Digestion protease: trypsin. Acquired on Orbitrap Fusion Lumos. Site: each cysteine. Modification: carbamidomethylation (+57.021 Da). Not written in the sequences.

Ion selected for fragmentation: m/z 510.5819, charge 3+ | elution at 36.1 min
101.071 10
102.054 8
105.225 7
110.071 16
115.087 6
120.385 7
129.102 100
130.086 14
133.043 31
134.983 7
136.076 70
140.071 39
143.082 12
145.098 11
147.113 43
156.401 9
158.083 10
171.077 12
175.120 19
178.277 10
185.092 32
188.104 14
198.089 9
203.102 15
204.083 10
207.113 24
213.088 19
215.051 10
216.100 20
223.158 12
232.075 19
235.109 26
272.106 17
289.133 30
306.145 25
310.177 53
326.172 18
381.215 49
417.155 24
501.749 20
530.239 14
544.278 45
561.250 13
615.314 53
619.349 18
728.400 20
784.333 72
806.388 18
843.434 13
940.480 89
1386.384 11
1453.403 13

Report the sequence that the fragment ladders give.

Neutral mass 1528.724 Da (precursor m/z 510.5819, 3+).

y series read C-terminus first; origin at water plus a proton (19.018):
y1 147.113: +128.095 = K
y2 310.177: +163.064 = Y
y3 381.215: +71.038 = A
y4 544.278: +163.063 = Y
y5 615.314: +71.036 = A
y6 728.400: +113.086 = L/I
y7 843.434: +115.034 = D
y8 940.480: +97.046 = P
Subtract the last y ion from the whole peptide (MH+): 589.25 = a stretch that the mass alone does not identify

Result: [589.25 Da]PDLAYAYK, incomplete where a mass is shown. Leu and Ile weigh the same, so both are written L.

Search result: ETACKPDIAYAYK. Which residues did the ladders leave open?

ETAC(cam)K weighs 589.253, for the gap of 589.25.
The whole peptide comes to 1528.723 Da, against 1528.724 measured.

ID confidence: firm
Ion assignments: a1 (102.054), y1-18 (129.102), y1-17 (130.086), imm(C(cam)) (133.043), imm(Y) (136.076), y1 (147.113), a2 (203.102), int AC-28 (204.083), int AY-28 (207.113), b2-18 (213.088), int AC (232.075), int AY (235.109), int CK (289.133), int AYA (306.145), y2 (310.177), int PDI (326.172), y3 (381.215), y4 (544.278), y5 (615.314), y6 (728.400), b7-18 (784.333), y7 (843.434), y8 (940.480)